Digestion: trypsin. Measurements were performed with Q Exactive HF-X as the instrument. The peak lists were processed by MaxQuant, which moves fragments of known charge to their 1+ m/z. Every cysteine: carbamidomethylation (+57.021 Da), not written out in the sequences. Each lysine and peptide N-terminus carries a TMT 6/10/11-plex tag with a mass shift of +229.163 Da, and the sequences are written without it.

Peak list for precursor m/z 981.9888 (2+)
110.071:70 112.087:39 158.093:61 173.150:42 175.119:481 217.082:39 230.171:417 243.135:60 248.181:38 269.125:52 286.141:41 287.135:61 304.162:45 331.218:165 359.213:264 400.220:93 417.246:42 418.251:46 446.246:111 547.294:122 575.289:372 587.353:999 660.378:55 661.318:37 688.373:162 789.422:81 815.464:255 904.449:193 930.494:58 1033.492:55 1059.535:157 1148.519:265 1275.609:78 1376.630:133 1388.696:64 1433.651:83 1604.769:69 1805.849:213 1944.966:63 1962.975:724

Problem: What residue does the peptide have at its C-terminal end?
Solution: R = arginine.

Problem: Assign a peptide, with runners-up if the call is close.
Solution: ESEITDEDIDGILER
ID confidence: firm

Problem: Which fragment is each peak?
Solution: R-17 immonium 112.087, y(1)-17 158.093, y(1) 175.119, internal-SE 217.082, cleaved tag 230.171, internal-EI 243.135, internal-IDG 286.141, y(2)-17 287.135, y(2) 304.162, a(1) 331.218, b(1) 359.213, y(3)-17 400.220, y(3) 417.246, a(2) 418.251, b(2) 446.246, a(3) 547.294, b(3) 575.289, y(5) 587.353, a(4) 660.378, b(4) 688.373, b(5) 789.422, y(7) 815.464, b(6) 904.449, y(8) 930.494, b(7) 1033.492, y(9) 1059.535, b(8) 1148.519, y(11) 1275.609, b(10) 1376.630, y(12) 1388.696, b(11) 1433.651, y(14) 1604.769, prec 1962.975

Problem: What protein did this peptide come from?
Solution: SWI/SNF-related matrix-associated actin-dependent regulator of chromatin subfamily A member 5 (SMARCA5, O60264), residues 666 to 680.

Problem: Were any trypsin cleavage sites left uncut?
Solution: Missed cleavages: none.

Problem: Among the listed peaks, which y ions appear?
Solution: y1, y2, y3, y5, y7, y8, y9, y11, y12 and y14.

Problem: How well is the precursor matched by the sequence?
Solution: Calculated m/z: 981.9889; error: -0.1 ppm.